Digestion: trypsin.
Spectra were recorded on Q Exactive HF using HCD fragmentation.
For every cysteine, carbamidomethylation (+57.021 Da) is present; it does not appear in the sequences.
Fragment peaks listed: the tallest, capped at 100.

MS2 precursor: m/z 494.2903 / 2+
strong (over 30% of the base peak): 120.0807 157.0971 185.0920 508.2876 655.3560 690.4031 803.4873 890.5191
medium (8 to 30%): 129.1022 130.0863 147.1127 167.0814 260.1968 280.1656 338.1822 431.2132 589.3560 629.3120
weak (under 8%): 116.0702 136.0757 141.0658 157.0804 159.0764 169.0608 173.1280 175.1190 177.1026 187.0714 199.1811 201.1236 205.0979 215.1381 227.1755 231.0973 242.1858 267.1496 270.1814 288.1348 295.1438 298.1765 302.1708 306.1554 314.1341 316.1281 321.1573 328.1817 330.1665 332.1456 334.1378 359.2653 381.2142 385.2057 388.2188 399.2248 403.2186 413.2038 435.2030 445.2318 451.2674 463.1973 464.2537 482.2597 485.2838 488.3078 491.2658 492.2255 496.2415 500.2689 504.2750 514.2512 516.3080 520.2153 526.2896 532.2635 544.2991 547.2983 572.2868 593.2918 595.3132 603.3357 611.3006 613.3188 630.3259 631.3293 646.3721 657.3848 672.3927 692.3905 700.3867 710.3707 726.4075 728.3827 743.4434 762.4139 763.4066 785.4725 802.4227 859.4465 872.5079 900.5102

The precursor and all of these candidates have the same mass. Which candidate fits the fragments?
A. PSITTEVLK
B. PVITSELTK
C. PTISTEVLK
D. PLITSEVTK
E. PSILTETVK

PSITTEVLK, listed as A.

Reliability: 99%
Interpreted peaks: 147.1127 y1, 260.1968 y2, 359.2653 y3, 488.3078 y4, 589.3560 y5, 690.4031 y6, 803.4873 y7, 890.5191 y8, 185.0920 b2, 298.1765 b3, 399.2248 b4, 500.2689 b5, 629.3120 b6, 728.3827 b7, 129.1022 y1-H2O, 130.0863 y1-NH3, 242.1858 y2-H2O, 672.3927 y6-H2O, 785.4725 y7-H2O, 872.5079 y8-H2O, 167.0814 b2-H2O, 280.1656 b3-H2O, 381.2142 b4-H2O, 482.2597 b5-H2O, 611.3006 b6-H2O, 710.3707 b7-H2O, 157.0971 a2, 270.1814 a3, 700.3867 a7, 485.2838 parent-H2O++, 173.1280 SI-CO internal, 201.1236 SI internal, 215.1381 IT internal, 231.0973 TE internal, 302.1708 SIT internal, 314.1341 TTE-H2O internal, 330.1665 TEV internal, 332.1456 TTE internal, 403.2186 SITT internal, 431.2132 TTEV internal, 445.2318 ITTE internal